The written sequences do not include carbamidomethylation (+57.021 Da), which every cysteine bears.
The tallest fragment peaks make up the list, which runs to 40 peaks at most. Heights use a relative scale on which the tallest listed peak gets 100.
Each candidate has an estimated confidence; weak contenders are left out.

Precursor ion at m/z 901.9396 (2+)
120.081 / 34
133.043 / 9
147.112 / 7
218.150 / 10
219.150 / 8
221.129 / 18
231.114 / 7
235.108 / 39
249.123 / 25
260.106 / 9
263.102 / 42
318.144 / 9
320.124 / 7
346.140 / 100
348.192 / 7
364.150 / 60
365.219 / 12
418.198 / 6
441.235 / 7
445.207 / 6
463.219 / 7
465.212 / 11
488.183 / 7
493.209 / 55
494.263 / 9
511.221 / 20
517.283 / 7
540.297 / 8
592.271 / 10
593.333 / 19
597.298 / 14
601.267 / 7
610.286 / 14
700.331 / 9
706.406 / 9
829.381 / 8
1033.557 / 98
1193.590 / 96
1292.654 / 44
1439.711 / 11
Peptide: DFTFVCPTEIVEFAK 0.99
Explained intensity: 90%
Bonds covered: 11 of 14
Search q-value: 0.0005
From protein: Alkyl hydroperoxide reductase C (C7S16_1087, A0AAW9CZJ1)
Taxon: Burkholderia thailandensis
Measured neutral mass: 1801.865 Da
Residues whose order the peaks leave open: D1-F2, P7-E9
What each peak is: b3-H2O 346.14, y9 1033.56, y10 1193.59, b3 364.15, b4-H2O 493.21, y11 1292.65, b2 263.10, a2 235.11, Imm-F 120.08, internal-FT 249.12, b4 511.22, y5 593.33, internal-FT-CO 221.13, y10(2+) 597.30, b5 610.29, y3 365.22, y12 1439.71, y2 218.15, b5-H2O 592.27, y6 706.41, y4 494.26, Imm-C(cam) 133.04, internal-VC 260.11, y1 147.11, y9(2+) 517.28, internal-CPTE 488.18, internal-PTEI 441.24, internal-FT-H2O 231.11, y3-NH3 348.19

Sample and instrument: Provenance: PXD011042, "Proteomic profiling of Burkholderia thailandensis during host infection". Species in the dataset: Homo sapiens and Burkholderia thailandensis. Proteins were cut into peptides with trypsin. Instrument: Q Exactive.